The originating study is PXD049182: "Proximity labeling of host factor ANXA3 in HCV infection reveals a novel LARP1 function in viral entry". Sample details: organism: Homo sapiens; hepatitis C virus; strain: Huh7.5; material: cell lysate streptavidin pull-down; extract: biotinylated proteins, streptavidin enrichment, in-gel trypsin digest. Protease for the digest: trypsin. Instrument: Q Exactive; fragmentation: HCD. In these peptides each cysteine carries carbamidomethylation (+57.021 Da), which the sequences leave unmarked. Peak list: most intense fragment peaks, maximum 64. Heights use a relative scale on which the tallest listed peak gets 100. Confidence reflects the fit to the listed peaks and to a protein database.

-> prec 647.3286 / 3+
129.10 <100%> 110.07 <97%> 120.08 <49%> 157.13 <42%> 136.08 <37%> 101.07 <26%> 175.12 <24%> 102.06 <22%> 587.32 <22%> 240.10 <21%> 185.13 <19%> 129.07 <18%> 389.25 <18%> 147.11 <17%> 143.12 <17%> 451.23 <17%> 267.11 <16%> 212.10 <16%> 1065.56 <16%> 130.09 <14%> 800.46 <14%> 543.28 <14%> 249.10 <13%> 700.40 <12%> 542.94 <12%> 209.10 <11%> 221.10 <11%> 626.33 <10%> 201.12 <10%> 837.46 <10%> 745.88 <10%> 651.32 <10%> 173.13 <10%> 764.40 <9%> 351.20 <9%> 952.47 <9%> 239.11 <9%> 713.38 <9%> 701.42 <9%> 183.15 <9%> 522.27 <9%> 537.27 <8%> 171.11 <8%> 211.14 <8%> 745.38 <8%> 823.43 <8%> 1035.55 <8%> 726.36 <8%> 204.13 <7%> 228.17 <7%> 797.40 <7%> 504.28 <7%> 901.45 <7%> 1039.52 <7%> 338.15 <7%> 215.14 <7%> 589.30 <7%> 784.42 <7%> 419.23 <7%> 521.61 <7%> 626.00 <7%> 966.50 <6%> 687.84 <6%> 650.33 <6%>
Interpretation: ALEHAFQLEHIM(ox)DLTR (0.99)
PTMs: oxidation on M12
Precursor mass error: +0.9 ppm
Explained intensity: 50%
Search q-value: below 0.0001
Protein: Cytoplasmic dynein 1 heavy chain 1 (DYNC1H1, Q14204)
Residues: 2436-2451
Precursor neutral mass: 1938.964 Da
Residues the ladder does not order: A1-L2, F6-Q7, L8-E9, L14-T15
Marked peaks:
129.10 <100%>(n/a) 110.07 <97%>(immonium H) 120.08 <49%>(immonium F) 157.13 <42%>(a2+) 136.08 <37%>(n/a) 101.07 <26%>(immonium Q) 175.12 <24%>(y1+) 102.06 <22%>(immonium E) 587.32 <22%>(y5-CH4SO+) 240.10 <21%>(n/a) 185.13 <19%>(b2+) 129.07 <18%>(n/a) 389.25 <18%>(y3+) 147.11 <17%>(n/a) 143.12 <17%>(n/a) 451.23 <17%>(b4+) 267.11 <16%>(n/a) 212.10 <16%>(n/a) 1065.56 <16%>(n/a) 130.09 <14%>(n/a) 800.46 <14%>(n/a) 543.28 <14%>(y13+++ isotope) 249.10 <13%>(n/a) 700.40 <12%>(y6-CH4SO+) 542.94 <12%>(y13+++) 209.10 <11%>(n/a) 221.10 <11%>(n/a) 626.33 <10%>(precursor-CH4SO+++ isotope) 201.12 <10%>(n/a) 837.46 <10%>(y7-CH4SO+) 745.88 <10%>(y12++ isotope) 651.32 <10%>(y5+) 173.13 <10%>(n/a) 764.40 <9%>(y6+) 351.20 <9%>(n/a) 952.47 <9%>(n/a) 239.11 <9%>(n/a) 713.38 <9%>(y12-CH4SO++) 701.42 <9%>(n/a) 183.15 <9%>(n/a) 522.27 <9%>(b5+) 537.27 <8%>(n/a) 171.11 <8%>(n/a) 211.14 <8%>(n/a) 745.38 <8%>(y12++) 823.43 <8%>(n/a) 1035.55 <8%>(n/a) 726.36 <8%>(n/a) 204.13 <7%>(n/a) 228.17 <7%>(n/a) 797.40 <7%>(b7+) 504.28 <7%>(y4+) 901.45 <7%>(y7+) 1039.52 <7%>(b9+) 338.15 <7%>(int(EHA)) 215.14 <7%>(n/a) 589.30 <7%>(n/a) 784.42 <7%>(n/a) 419.23 <7%>(n/a) 521.61 <7%>(n/a) 626.00 <7%>(precursor-CH4SO+++) 966.50 <6%>(y8-CH4SO+) 687.84 <6%>(n/a) 650.33 <6%>(n/a)